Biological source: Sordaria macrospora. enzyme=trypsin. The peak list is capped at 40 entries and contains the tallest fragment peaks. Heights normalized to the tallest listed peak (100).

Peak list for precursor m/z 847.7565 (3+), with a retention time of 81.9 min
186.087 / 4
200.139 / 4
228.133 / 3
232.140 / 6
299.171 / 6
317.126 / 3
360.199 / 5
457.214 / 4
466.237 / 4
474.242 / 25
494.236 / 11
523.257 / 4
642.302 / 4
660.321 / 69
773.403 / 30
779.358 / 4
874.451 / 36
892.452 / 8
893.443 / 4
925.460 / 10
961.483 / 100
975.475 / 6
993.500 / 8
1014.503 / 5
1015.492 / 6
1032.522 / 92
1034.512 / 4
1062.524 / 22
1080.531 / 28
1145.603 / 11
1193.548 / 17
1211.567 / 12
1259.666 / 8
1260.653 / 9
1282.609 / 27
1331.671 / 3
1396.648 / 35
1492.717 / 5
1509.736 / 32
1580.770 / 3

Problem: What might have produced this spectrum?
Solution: LGADHPSTLTSMANLASTLWNQGR - 0.99

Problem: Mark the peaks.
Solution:
internal-AN	186.087
internal-NL-CO	200.139
internal-NL	228.133
y2	232.140
internal-ANL	299.171
internal-MAN	317.126
y3	360.199
y4-NH3	457.214
y4	474.242
b5	494.236
y5	660.321
y6	773.403
y7	874.451
b9	892.452
y8	961.483
b10	993.500
y9-H2O	1014.503
y9-NH3	1015.492
y9	1032.522
b20^2+	1034.512
b11-H2O	1062.524
b11	1080.531
y10	1145.603
b12	1211.567
b13	1282.609
b14	1396.648
b15-NH3	1492.717
b15	1509.736
b16	1580.770

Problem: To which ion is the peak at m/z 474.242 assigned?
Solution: The peak at m/z 474.242 comes from y4, that is, the last 4 residues (NQGR), charge 1+.

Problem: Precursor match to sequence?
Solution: The calculated m/z is 847.7553, so the error is +1.4 ppm.